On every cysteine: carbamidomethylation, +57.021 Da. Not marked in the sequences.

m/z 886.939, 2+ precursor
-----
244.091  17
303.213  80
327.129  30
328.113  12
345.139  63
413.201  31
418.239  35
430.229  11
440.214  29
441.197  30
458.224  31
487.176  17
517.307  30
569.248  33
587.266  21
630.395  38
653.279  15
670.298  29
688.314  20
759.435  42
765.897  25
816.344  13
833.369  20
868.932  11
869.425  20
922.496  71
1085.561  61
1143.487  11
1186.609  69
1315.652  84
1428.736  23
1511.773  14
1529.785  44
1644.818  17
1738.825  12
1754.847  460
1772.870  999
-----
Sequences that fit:
1. QDTIETYYELVDKR (99%)
Calculated mass: 1771.8628 Da
Intensity explained: 76%
Bonds covered: 12 of 13
Observed mass: 1771.863 Da
Cleavage: one end was not made by the enzyme
Peak labels: 303.213 y2, 418.239 y3, 517.307 y4, 630.395 y5, 759.435 y6, 922.496 y7, 1085.561 y8, 1186.609 y9, 1315.652 y10, 1428.736 y11, 1529.785 y12, 1644.818 y13, 244.091 b2, 345.139 b3, 458.224 b4, 587.266 b5, 688.314 b6, 1143.487 b9, 1511.773 y12-18, 327.129 b3-18, 328.113 b3-17, 440.214 b4-18, 441.197 b4-17, 569.248 b5-18, 670.298 b6-18, 833.369 b7-18, 430.229 a4, 1772.870 parent

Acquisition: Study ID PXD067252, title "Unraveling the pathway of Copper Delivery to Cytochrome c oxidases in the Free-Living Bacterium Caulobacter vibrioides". The biological source of the sample is Caulobacter vibrioides NA1000. Recorded for this sample: strain: NA1000; material: whole cells. Protein digestion was performed with trypsin. The instrument in this experiment was timsTOF Pro.